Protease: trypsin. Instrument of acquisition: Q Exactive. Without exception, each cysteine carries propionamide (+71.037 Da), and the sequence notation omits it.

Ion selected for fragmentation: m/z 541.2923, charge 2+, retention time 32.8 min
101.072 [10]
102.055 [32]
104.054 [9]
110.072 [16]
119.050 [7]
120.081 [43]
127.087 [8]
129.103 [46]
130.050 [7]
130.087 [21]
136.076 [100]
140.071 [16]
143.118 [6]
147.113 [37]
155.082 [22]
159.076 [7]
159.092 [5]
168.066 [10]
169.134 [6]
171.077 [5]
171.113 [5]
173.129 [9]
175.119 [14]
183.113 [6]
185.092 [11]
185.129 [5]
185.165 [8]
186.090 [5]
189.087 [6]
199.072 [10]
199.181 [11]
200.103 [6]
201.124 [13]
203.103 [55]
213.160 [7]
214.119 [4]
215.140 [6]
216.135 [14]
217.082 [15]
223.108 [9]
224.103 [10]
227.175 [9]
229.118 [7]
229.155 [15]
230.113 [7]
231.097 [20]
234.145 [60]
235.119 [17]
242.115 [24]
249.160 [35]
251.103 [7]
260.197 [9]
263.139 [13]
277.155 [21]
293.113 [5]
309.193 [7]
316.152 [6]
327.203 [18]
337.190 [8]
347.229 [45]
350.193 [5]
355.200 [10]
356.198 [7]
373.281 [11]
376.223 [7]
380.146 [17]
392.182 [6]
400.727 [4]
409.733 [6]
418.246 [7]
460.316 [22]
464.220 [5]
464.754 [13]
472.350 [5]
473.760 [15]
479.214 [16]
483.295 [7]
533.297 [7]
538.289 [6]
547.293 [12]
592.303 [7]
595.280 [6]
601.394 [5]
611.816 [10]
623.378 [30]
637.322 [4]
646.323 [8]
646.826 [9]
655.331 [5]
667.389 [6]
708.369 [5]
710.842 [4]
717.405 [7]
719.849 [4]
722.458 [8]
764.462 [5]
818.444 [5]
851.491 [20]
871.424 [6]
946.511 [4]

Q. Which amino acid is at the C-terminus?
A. K, that is, lysine.

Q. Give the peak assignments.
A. 147.113 (y1 +K); 260.197 (y2 +L); 373.281 (y3 +L); 472.350 (y4 +V); 601.394 (y5 +E); 764.462 (y6 +Y); 851.491 (y7 +S); 231.097 (b2 +TE); 129.103 (y1-H2O); 130.087 (y1-NH3); 203.103 (a2); 380.146 (int. ESY); 392.182 (int. YEV); 479.214 (int. SYEV); 102.055 (imm(E)); 136.076 (imm(Y))

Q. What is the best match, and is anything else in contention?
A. {"TESYEVLLK": "99%"}

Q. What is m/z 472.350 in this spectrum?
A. The ion observed at m/z 472.350 is y4. It represents the last 4 residues (VLLK), charge 1+.

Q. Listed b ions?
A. b2.

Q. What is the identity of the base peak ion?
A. The ion observed at m/z 136.076 is imm(Y). It represents the immonium ion of tyrosine.